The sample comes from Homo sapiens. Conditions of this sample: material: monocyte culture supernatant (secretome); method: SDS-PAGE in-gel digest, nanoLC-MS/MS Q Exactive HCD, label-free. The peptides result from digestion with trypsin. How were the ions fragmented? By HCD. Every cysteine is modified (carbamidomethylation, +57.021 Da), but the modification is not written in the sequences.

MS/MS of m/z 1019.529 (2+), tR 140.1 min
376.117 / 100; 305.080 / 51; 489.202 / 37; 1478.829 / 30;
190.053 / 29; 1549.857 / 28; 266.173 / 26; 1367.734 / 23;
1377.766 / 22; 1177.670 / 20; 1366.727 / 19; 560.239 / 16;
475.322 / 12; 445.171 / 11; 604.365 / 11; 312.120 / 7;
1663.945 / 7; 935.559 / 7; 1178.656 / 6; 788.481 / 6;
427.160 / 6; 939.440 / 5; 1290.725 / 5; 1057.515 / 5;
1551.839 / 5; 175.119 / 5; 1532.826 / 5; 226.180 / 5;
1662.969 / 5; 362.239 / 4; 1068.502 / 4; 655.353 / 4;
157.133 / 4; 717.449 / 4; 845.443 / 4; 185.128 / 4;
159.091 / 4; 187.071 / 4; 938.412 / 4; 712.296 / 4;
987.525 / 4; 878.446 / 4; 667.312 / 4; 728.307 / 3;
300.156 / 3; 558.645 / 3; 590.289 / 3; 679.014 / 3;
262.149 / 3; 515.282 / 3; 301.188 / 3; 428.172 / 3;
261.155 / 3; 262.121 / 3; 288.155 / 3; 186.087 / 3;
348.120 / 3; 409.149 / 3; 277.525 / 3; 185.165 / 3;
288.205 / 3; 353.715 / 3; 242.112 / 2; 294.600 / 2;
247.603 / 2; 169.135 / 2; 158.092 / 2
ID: [+42.0106]-MDSLATSINQFALELSKK [0.99]
Modified residues: acetylation on the N-terminus | Molecular formula: C89H148N22O30S | Calculated monoisotopic mass: 2037.0452 Da | Intensity explained: 51% | Protein match: Serpin B10 (SERPINB10, P48595) | Position in protein: 1-18
Ions assigned:
y3 362.239
y4 475.322
y5 604.365
y6 717.449
y7 788.481
y8 935.559
y10 1177.670
y11 1290.725
y12 1377.766
y13 1478.829
y14 1549.857
y15 1662.969
b3 376.117
b4 489.202
b5 560.239
y14-NH3 1532.826
a3 348.120
int(LA-CO) 157.133
int(LA) 185.128